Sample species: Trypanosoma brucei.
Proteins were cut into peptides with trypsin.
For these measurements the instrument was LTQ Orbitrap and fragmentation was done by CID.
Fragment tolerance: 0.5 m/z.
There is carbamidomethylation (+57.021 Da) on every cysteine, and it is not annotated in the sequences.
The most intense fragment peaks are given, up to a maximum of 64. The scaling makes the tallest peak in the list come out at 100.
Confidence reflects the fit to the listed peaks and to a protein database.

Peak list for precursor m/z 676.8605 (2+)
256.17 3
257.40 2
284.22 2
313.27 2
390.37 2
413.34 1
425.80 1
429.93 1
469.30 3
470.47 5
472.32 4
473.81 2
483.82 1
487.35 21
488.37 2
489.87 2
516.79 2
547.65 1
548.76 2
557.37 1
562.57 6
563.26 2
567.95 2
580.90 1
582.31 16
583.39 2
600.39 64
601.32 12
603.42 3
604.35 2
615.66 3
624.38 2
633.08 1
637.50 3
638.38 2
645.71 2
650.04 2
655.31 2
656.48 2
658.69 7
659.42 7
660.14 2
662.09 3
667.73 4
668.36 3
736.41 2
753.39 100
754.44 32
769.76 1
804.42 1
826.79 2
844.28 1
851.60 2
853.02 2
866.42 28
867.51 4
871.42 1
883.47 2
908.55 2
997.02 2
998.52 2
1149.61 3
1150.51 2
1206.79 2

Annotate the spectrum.
753.39 [b7]; 600.39 [y5]; 754.44 [b7 isotope]; 866.42 [b8]; 487.35 [y4]; 582.31 [y5-H2O]; 601.32 [y5 isotope]; 867.51 [b8 isotope]; 1149.61 [b10]; 469.30 [y4-H2O]; 390.37 [y3]; 638.38 [b6]; 1150.51 [b10 isotope]; 883.47 [y8]; 488.37 [y4 isotope]

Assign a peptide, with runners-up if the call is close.
  AQRNPADLPWGK (near certain, 99%)